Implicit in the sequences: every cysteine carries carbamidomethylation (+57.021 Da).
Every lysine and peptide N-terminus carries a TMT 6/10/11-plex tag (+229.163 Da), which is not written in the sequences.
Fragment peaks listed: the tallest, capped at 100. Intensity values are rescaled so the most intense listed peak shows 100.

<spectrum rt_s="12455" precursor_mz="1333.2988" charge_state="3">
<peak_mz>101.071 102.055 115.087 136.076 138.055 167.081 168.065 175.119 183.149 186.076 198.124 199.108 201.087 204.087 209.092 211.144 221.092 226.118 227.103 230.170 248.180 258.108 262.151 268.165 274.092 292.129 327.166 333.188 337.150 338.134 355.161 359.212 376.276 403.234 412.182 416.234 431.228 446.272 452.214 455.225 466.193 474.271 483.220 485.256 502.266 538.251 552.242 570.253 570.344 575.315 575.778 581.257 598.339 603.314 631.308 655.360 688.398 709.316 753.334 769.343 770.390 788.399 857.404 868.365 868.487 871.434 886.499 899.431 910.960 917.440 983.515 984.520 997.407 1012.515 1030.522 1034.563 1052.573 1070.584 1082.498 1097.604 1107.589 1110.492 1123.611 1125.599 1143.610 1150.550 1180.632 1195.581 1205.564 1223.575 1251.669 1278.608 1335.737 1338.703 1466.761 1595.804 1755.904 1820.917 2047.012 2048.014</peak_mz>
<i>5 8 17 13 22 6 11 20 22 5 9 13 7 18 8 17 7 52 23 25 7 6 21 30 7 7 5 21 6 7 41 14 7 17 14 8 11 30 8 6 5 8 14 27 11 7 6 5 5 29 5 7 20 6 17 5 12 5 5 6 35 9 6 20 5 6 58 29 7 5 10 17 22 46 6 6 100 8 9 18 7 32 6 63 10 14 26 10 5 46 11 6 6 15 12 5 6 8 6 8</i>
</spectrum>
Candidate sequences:
- EGS[+79.9663]LGDELLPLGYAEPEPQEGASAGAPS[+79.9663]PTLELASR (98%)
Elemental formula: C164[13C]4H268N41[15N]O66P2
Calculated mass: 3996.8486 Da
Explained intensity: 81%
From protein: BTB/POZ domain-containing protein KCTD12 (Kctd12, Q6WVG3)
Measured neutral mass: 3996.875 Da
Stretches of unproven order: S3-G5, P10-A24, G25-A26, P27-S28, P29-T30
Annotation:
1052.573	y10-98
1125.599	b9-98
886.499	y8
226.118	internal PQ
1012.515	b8-98
1223.575	b9
355.161	internal EPQ
770.390	b6-98
1110.492	b8
268.165	internal PLG
446.272	y4
899.431	b7-98
575.315	y5
485.256	b3-98
1180.632	y12-98
230.170	tag ion
227.103	internal EP
183.149	internal LP-28
997.407	b7
333.188	y3
262.151	y2
868.365	b6
175.119	y1
598.339	b4-98
211.144	internal LP
631.308	internal PLGYAE
1338.703	y14-98
1150.550	y10
483.220	internal PQEGA
412.182	internal PQEG
359.212	b1
199.108	internal PT
136.076	imm(Y)
1466.761	y16-98
688.398	y6
1251.669	y13-98
431.228	internal PLGY
502.266	internal PLGYA
1195.581	a9
198.124	internal PQ-28
1082.498	a8
102.055	imm(E)
1820.917	y19-98
416.234	b2
209.092	internal EP-18
2048.014	y21-98+i
452.214	internal PEPQ
201.087	internal AE
581.257	internal PEPQE
292.129	internal GYA
221.092	internal GY
910.960	y19-98^2
1278.608	y12
337.150	internal EPQ-18
258.108	internal QE
1123.611	y11-98
1335.737	b11-98
1755.904	b15-98
2047.012	y21-98
570.253	internal PQEGAS
1205.564	b9-18
655.360	b5-98
1595.804	y17-98
753.334	b5
101.071	imm(Q)
575.778	y10^2
868.487	y8-18

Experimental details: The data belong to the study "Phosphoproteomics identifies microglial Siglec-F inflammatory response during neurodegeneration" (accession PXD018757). Sample origin: Mus musculus. Sample details: method: TMT labelled, phosphopeptide enrichment, LC-MS/MS. Proteolysis: trypsin. Precursor fragmentation: HCD.